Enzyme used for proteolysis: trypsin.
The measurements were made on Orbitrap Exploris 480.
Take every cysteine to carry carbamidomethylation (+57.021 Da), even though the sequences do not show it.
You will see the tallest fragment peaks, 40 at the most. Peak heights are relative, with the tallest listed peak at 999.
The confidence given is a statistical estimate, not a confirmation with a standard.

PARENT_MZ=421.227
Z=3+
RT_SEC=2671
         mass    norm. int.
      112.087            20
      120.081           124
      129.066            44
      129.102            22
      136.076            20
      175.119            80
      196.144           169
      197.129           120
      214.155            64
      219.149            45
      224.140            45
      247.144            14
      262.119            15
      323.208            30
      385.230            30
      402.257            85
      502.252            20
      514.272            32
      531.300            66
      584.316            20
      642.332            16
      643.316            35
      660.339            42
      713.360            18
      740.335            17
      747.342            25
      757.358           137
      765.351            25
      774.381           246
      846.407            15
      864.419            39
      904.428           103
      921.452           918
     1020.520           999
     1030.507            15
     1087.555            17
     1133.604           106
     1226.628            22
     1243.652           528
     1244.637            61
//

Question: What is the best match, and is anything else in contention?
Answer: QIVFNEEARR
Est. probability: 0.99

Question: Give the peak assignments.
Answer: 175.119 (y1 +R); 402.257 (y3 +AR); 531.300 (y4 +E); 660.339 (y5 +E); 774.381 (y6 +N); 921.452 (y7 +F); 1020.520 (y8 +V); 1133.604 (y9 +I); 1087.555 (b9); 385.230 (y3-NH3); 514.272 (y4-NH3); 642.332 (y5-H2O); 643.316 (y5-NH3); 757.358 (y6-NH3); 904.428 (y7-NH3); 502.252 (y8-NH3 2+); 224.140 (b2-H2O); 323.208 (b3-H2O); 584.316 (b5-H2O); 713.360 (b6-H2O); 214.155 (a2); 219.149 (internal VF-CO); 247.144 (internal VF); 262.119 (internal FN); 112.087 (immonium R-NH3); 120.081 (immonium F)

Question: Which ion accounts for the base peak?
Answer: The peak at m/z 1020.520 belongs to y8, i.e. the last 8 residues (VFNEEARR), charge 1+.

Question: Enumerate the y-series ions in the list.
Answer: y1, y3, y4, y5, y6, y7, y8 and y9.